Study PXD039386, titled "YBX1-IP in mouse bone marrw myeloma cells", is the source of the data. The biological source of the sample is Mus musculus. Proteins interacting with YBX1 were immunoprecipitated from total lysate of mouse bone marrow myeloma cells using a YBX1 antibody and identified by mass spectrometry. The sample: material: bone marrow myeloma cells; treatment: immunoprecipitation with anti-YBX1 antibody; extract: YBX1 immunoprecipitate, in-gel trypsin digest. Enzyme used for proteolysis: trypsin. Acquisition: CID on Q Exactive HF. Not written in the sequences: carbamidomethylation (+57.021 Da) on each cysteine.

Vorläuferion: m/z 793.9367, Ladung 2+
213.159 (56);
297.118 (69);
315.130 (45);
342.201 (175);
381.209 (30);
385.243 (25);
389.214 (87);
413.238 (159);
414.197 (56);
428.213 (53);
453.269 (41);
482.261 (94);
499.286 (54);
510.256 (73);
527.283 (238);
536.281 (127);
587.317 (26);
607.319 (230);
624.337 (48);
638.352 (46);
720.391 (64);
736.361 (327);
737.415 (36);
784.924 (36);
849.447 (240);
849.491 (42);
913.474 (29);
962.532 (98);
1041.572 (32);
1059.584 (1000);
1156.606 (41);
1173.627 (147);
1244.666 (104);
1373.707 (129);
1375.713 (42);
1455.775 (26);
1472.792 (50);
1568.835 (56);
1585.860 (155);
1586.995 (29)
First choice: IVEANPLLEAFGNAK via the M+1 peak
Posterior probability: 0.90
PTMs: none
Chemical formula: C72H116N18O22
Explained intensity: 90%
Backbone bonds with an ion: 11 of 14
Measured neutral mass: 1585.859 Da (M+1 peak)
Annotation:
| m/z | ion |
|---|---|
| 213.16 | b2+ |
| 297.12 | int(EAN-H2O) |
| 315.13 | int(EAN) |
| 342.20 | b3+ |
| 385.24 | a4+ |
| 389.21 | y4+ |
| 413.24 | b4+ |
| 414.20 | int(VEAN) |
| 453.27 | int(PLLE) |
| 499.29 | a5+ |
| 510.26 | b5-NH3+ |
| 527.28 | b5+ |
| 536.28 | y5+ |
| 587.32 | y11++ |
| 607.32 | y6+ |
| 624.34 | b6+ |
| 720.39 | b7-NH3+ |
| 736.36 | y7+ |
| 737.42 | b7+ |
| 784.92 | precursor-NH3++ |
| 849.45 | y8+ |
| 962.53 | y9+ |
| 1041.57 | y10-H2O+ |
| 1059.58 | y10+ |
| 1156.61 | y11-NH3+ |
| 1173.63 | y11+ |
| 1244.67 | y12+ |
| 1373.71 | y13+ |
| 1472.79 | y14+ |
| 1585.86 | precursor+ |